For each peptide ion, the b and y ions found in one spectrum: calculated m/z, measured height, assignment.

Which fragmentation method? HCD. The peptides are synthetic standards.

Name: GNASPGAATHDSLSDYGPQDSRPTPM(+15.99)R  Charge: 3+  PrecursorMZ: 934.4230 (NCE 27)
#1 172.072|13 "b2"
#2 175.119|4 "y1"
#3 243.109|25 "b3"
#4 330.141|31 "b4"
#5 427.194|4 "b5"
#6 430.724|31 "y7^2"
#7 555.252|6 "b7"
#8 617.308|2 "y5"
#9 626.289|6 "b8"
#10 629.304|2 "y11^2"
#11 710.836|38 "y12^2"
#12 727.337|4 "b9"
#13 811.865|6 "y14^2"
#14 860.441|10 "y7"
#15 864.396|4 "b10"
#16 868.407|4 "y15^2"
#17 911.923|13 "y16^2"
#18 969.437|12 "y17^2"
#19 979.423|4 "b11"
#20 1037.966|15 "y18^2"
#21 1088.490|25 "y19^2"
#22 1124.008|21 "y20^2"
#23 1159.527|4 "y21^2"
#24 1179.539|4 "b13"
#25 1188.038|15 "y22^2"
#26 1236.564|100 "y23^2"
#27 1280.080|12 "y24^2"
#28 1315.599|4 "y25^2"
#29 1381.598|12 "b15"
#30 1420.664|4 "y12"
#31 1941.821|4 "b20"

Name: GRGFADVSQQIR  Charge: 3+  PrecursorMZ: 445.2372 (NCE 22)
#1 175.119|9 "y1"
#2 272.664|6 "y4^2"
#3 288.203|11 "y2"
#4 302.646|8 "b6^2"
#5 316.180|22 "y5^2"
#6 352.180|25 "b7^2"
#7 365.714|4 "y6^2"
#8 395.696|12 "b8^2"
#9 416.262|38 "y3"
#10 418.220|2 "b4"
#11 459.725|2 "b9^2"
#12 489.257|8 "b5"
#13 523.754|3 "b10^2"
#14 544.320|50 "y4"
#15 604.284|100 "b6"
#16 631.352|90 "y5"
#17 703.352|43 "b7"
#18 730.421|4 "y6"
#19 790.384|7 "b8"
#20 845.448|2 "y7"
#21 918.443|1 "b9"
#22 1046.501|1 "b10"

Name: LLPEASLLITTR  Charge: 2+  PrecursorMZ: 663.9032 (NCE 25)
#1 227.175|3 "b2"
#2 377.214|2 "y3"
#3 490.298|2 "y4"
#4 550.819|100 "y10^2"
#5 603.382|3 "y5"
#6 607.361|2 "y11^2"
#7 611.340|1 "b6"
#8 716.466|1 "y6"
#9 803.499|3 "y7"
#10 874.536|5 "y8"
#11 1003.578|2 "y9"
#12 1100.631|12 "y10"

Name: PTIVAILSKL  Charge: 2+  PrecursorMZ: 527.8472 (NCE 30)
#1 132.102|6 "y1"
#2 199.108|100 "b2"
#3 260.197|35 "y2"
#4 312.192|58 "b3"
#5 347.229|41 "y3"
#6 411.260|33 "b4"
#7 460.313|39 "y4"
#8 482.297|39 "b5"
#9 573.397|24 "y5"
#10 595.381|46 "b6"
#11 644.434|74 "y6"
#12 708.465|9 "b7"
#13 743.503|85 "y7"
#14 856.587|87 "y8"
#15 957.634|49 "y9"

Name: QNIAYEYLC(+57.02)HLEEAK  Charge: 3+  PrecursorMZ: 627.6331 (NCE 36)
#1 147.113|58 "y1"
#2 218.150|83 "y2"
#3 243.109|53 "b2"
#4 347.193|18 "y3"
#5 356.193|14 "b3"
#6 363.693|12 "y6^2"
#7 443.708|21 "y7^2"
#8 476.235|37 "y4"
#9 500.250|19 "y8^2"
#10 581.782|34 "y9^2"
#11 589.319|51 "y5"
#12 646.303|13 "y10^2"
#13 726.378|77 "y6"
#14 727.835|18 "y11^2"
#15 763.353|12 "y12^2"
#16 886.409|100 "y7"
#17 999.493|50 "y8"
#18 1162.556|40 "y9"
#19 1291.599|18 "y10"
#20 1292.573|12 "b10"

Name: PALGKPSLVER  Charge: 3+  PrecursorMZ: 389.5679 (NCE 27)
#1 169.097|53 "b2"
#2 175.119|18 "y1"
#3 234.152|3 "b5^2"
#4 282.181|10 "b3"
#5 282.679|6 "b6^2"
#6 304.162|9 "y2"
#7 326.195|3 "b7^2"
#8 339.203|6 "b4"
#9 350.703|47 "y6^2"
#10 382.737|2 "b8^2"
#11 403.230|25 "y3"
#12 414.751|13 "y7^2"
#13 443.261|17 "y8^2"
#14 467.298|6 "b5"
#15 499.803|35 "y9^2"
#16 516.314|15 "y4"
#17 535.322|49 "y10^2"
#18 603.346|21 "y5"
#19 700.399|100 "y6"
#20 828.494|1 "y7"
#21 885.515|10 "y8"

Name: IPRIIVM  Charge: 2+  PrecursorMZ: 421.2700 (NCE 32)
#1 150.058|67 "y1"
#2 240.668|6 "b4^2"
#3 249.127|14 "y2"
#4 367.245|23 "b3"
#5 480.329|61 "b4"
#6 593.413|100 "b5"
#7 631.396|6 "y5"
#8 692.482|34 "b6"
#9 728.449|87 "y6"

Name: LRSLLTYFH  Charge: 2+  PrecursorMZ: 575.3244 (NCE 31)
#1 156.077|100 "y1"
#2 270.192|2 "b2"
#3 303.145|21 "y2"
#4 466.208|4 "y3"
#5 470.309|2 "b4"
#6 567.256|3 "y4"
#7 583.393|5 "b5"
#8 684.440|12 "b6"
#9 847.504|27 "b7"
#10 880.456|2 "y7"
#11 994.572|46 "b8"

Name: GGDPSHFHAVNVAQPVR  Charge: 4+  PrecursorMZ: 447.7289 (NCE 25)
#1 115.050|1 "b2"
#2 175.119|10 "y1"
#3 186.124|13 "y3^2"
#4 230.077|2 "b3"
#5 274.187|3 "y2"
#6 371.240|92 "y3"
#7 373.837|1 "b11^3"
#8 418.178|2 "b8^2"
#9 453.696|6 "b9^2"
#10 499.299|34 "y4"
#11 503.230|9 "b10^2"
#12 520.279|1 "y14^3"
#13 560.252|100 "b11^2"
#14 570.336|4 "y5"
#15 609.786|86 "b12^2"
#16 645.305|37 "b13^2"
#17 709.334|2 "b14^2"
#18 835.348|1 "b8"
#19 906.385|1 "b9"
#20 1005.454|2 "b10"
#21 1119.497|1 "b11"